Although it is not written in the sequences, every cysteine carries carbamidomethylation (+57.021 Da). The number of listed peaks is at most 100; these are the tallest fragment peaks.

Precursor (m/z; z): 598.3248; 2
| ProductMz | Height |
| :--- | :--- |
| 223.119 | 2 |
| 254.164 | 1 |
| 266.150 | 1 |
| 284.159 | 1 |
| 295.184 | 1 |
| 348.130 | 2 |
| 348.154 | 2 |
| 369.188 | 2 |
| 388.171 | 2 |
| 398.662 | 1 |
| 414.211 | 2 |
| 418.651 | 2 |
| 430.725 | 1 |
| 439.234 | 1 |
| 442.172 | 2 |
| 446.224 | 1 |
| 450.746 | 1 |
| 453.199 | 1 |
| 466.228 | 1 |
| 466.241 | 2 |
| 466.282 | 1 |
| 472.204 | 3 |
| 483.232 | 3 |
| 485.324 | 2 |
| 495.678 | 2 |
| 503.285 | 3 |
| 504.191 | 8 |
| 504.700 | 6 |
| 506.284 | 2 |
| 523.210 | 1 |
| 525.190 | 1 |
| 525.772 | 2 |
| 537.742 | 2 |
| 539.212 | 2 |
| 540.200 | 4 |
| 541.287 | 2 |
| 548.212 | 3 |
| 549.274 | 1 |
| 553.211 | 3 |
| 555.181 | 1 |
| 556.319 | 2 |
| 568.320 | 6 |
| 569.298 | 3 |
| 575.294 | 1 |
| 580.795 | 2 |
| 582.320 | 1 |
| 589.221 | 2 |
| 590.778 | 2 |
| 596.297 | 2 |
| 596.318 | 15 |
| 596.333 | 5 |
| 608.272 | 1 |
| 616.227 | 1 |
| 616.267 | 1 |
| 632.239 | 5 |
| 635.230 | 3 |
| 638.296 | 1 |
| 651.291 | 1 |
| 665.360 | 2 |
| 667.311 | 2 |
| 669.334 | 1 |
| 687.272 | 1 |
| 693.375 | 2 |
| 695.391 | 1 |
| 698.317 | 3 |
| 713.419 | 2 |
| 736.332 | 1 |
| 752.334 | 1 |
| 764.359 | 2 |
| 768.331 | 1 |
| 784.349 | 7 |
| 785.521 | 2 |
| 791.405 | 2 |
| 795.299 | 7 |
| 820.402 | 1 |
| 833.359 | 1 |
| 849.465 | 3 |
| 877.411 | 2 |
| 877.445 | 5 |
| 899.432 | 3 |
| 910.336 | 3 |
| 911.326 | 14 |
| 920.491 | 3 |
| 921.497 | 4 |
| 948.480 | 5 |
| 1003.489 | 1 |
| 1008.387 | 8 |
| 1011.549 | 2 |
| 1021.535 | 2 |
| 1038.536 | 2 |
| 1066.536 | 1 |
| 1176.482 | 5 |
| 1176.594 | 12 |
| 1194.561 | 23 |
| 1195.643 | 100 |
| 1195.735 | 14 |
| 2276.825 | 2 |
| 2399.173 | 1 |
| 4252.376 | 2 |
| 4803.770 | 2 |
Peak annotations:
503.285: y5
713.419: y7
254.164: b2
369.188: b3
483.232: b4
596.318: b5
693.375: b6
877.445: b8
439.234: b8^2+
948.480: b9
582.320: y6-H2O
541.287: y10-NH3^2+
430.725: b8-NH3^2+
466.241: b9-NH3^2+
568.320: a5
849.465: a8
1195.643: precursor
Sequences that fit: {"PRDNIPPSATK": 0.90}
PTMs: none
Precursor mass error: -0.5 ppm
Bond coverage: 7 of 10

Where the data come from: Sample source (organism): Adineta vaga. Conditions of this sample: material: whole animal soluble protein extract. Proteolytic enzyme: trypsin. The instrument was timsTOF Pro.